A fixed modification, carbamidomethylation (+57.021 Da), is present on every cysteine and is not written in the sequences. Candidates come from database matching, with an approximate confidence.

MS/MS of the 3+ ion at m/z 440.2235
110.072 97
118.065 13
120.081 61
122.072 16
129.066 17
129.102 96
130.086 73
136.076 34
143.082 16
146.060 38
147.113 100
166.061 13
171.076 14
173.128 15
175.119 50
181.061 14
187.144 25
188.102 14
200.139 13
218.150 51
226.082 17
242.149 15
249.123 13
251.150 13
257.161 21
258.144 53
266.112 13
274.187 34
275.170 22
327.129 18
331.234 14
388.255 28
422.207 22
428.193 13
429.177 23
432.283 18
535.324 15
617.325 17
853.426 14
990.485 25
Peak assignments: H immonium at 110.072, y1-H2O at 129.102, y1-NH3 at 130.086, y1 at 147.113, a2 at 188.102, y2-H2O at 200.139, y2 at 218.150, y3 at 331.234, y4 at 432.283, y7 at 853.426, y8 at 990.485
Suggested sequence: NTIHCW(kyn)ATIAK
Match confidence: 90%
Alternatives: none
Modified residues: oxidation to kynurenine on W6 | Formula: C57H91N17O17S | Calculated monoisotopic mass: 1317.6500 Da | Bond coverage: 6 of 10 | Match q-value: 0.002 | Protein match: ADP/ATP translocase (LOC118279039, A0A2H1WC32) | Position in protein: 255-265 | Neutral mass: 1317.649 Da | Order not fixed by the main ion series: N1-I3, C5-A7

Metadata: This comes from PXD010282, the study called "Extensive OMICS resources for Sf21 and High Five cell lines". The study covers Spodoptera frugiperda and Trichoplusia ni. Recorded for this sample: strain: Sf21; material: cells; extract: tryptic peptides, high pH reversed-phase prefractionated; method: MaxQuant Andromeda peak list, HCD FTMS. Protease: trypsin. The software merged each recognised isotope cluster into one peak at charge 1.